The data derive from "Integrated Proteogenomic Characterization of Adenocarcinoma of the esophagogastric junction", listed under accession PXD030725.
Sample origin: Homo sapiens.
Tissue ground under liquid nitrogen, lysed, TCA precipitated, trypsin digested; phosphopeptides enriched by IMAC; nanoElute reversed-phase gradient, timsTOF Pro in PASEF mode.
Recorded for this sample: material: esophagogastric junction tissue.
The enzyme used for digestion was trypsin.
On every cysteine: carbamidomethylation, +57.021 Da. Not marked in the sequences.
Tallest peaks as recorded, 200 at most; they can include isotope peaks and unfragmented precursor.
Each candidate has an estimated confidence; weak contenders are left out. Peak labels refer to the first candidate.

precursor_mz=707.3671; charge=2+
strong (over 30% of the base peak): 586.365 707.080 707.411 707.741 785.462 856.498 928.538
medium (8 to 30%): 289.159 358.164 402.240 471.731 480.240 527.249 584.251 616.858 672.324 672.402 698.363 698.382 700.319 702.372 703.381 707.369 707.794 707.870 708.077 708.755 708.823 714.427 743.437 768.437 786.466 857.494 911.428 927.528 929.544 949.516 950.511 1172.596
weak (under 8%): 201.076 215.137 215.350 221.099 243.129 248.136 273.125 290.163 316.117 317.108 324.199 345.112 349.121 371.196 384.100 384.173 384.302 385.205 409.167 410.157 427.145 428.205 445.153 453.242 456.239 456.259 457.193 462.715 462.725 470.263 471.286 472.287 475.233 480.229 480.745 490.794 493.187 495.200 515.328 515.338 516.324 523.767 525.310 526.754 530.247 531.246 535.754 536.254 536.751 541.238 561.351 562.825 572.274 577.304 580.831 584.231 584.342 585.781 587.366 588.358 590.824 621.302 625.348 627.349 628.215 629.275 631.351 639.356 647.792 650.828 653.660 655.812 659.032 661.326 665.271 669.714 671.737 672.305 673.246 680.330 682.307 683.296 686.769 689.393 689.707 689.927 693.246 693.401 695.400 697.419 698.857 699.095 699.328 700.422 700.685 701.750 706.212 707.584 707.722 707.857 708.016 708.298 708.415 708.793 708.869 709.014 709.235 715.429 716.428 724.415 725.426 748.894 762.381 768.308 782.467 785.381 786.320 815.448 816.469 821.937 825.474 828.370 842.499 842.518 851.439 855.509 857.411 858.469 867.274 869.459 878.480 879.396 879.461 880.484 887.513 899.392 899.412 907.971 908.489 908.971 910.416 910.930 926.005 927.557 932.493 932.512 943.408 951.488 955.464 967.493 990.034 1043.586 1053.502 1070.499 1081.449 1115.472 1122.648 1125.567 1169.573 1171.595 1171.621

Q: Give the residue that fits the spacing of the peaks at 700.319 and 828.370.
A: Between the peaks lies a gap of 128.051, matching glutamine (Q), for which the residue mass is 128.059.

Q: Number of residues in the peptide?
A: It has 14 residues.

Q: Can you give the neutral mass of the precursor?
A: 1412.720 Da, from (m/z − 1.00728) × 2.

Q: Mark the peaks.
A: y3+ (289.159), y4+ (402.240), y5+ (515.328), y6+ (586.365), y7+ (714.427), y8+ (785.462), y9+ (856.498), y10+ (927.528), y12+ (1171.595), y13++ (650.828), b2+ (243.129), b3+ (358.164), b6+ (629.275), b7+ (700.319), b8+ (828.370), b9+ (899.412), b11+ (1125.567), y8-NH3+ (768.437), y12-H2O++ (577.304), b7-H2O+ (682.307), a2+ (215.137), precursor-H2O++ (698.363), precursor++ (707.369), int(EDEA) (445.153), y3+ iso1 (290.163), y6+ iso1 (587.366), y7+ iso1 (715.429), y8+ iso1 (786.466), y9+ iso1 (857.494), y10+ iso1 (928.538), y10+ iso2 (929.544)

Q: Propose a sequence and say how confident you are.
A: LEDEAAAQALIGGR
Confidence: 0.99

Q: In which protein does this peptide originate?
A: Protein disulfide-isomerase A2 (PDIA2, Q13087), residues 158 to 171.